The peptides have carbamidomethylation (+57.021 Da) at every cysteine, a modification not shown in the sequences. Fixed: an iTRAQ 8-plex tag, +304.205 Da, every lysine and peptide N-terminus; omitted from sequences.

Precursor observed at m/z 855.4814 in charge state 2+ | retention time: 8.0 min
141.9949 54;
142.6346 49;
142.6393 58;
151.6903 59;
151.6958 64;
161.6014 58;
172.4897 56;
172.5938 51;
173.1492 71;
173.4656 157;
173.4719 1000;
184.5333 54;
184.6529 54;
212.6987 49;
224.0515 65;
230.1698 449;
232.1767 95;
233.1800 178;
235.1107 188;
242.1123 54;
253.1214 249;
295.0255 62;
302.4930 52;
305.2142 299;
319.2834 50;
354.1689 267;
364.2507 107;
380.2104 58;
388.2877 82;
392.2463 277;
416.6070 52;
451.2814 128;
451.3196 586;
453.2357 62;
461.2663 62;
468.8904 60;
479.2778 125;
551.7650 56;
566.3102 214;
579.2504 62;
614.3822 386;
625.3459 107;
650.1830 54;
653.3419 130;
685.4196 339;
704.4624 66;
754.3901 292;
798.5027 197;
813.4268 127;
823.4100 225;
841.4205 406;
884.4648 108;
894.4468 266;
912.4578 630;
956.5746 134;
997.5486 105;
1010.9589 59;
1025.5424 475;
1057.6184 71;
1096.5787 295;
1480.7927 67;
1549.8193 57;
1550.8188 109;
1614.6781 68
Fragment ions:
ion	m/z
internal AY	235.1107
tag ion	305.2142
a1	364.2507
b1	392.2463
a2	451.2814
y1	451.3196
b2-18	461.2663
b2	479.2778
b3	566.3102
y2	614.3822
a4	625.3459
b4	653.3419
y3	685.4196
b5	754.3901
y4	798.5027
a6	813.4268
b6-18	823.4100
b6	841.4205
a7	884.4648
b7-18	894.4468
b7	912.4578
y6	956.5746
a8	997.5486
b8	1025.5424
y7	1057.6184
b9	1096.5787
Proposed peptides:
1. SSSSTSALAYK (0.99)
Chemical formula: C60[13C]14H124N18[15N]2O25
Theoretical neutral mass: 1708.9457 Da
Taxon: Saccharomyces cerevisiae
Measured neutral mass: 1708.948 Da
Cleavage: one end was not made by the enzyme
Residues the ladder does not order: none

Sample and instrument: Sample species: Saccharomyces cerevisiae. The proteins were cleaved with trypsin. Acquired with HCD fragmentation.